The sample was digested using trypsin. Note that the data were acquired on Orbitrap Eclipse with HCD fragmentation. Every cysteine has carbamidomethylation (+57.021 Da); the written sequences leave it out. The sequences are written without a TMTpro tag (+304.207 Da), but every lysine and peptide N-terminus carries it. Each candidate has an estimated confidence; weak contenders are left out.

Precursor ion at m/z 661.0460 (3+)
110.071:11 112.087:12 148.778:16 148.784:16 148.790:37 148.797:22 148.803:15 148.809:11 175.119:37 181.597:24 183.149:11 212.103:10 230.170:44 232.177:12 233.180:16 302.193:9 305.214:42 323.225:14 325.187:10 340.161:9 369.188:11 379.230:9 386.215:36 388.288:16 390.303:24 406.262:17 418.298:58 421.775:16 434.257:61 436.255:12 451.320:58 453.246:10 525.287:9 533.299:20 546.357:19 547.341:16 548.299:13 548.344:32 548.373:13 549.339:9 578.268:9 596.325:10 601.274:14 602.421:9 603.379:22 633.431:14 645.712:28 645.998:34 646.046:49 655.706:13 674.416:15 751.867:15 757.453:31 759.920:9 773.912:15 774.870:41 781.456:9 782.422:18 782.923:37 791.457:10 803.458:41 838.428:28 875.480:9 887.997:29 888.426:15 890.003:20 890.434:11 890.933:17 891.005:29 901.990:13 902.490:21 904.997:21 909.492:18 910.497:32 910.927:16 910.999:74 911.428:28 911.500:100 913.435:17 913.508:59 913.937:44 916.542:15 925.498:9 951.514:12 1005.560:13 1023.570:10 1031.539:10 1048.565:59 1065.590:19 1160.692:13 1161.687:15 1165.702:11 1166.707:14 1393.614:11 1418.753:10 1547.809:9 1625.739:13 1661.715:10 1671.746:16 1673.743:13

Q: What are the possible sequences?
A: IQGAT(fo)IPINQARPNR
Match confidence: highly likely, 90%

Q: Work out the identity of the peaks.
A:
y1 175.119
y3 386.215
y9 1065.590
y9^2 533.299
y14^2 782.422
b1 418.298
b2 546.357
b3 603.379
b4 674.416
b5 803.458
b6 916.542
y3-NH3 369.188
y4-NH3 525.287
y5-NH3 596.325
y7-NH3 838.428
y8-NH3 951.514
y9-NH3 1048.565
y13-NH3 1418.753
y14-NH3^2 773.912
a1 390.303
int. PIN 325.187
int. PINQ 453.246
immonium R-NH3 112.087
tag ion 305.214

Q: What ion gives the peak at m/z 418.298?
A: The signal at m/z 418.298 corresponds to b1, namely the first residue (I), charge 1+.

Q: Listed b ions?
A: b1, b2, b3, b4, b5 and b6.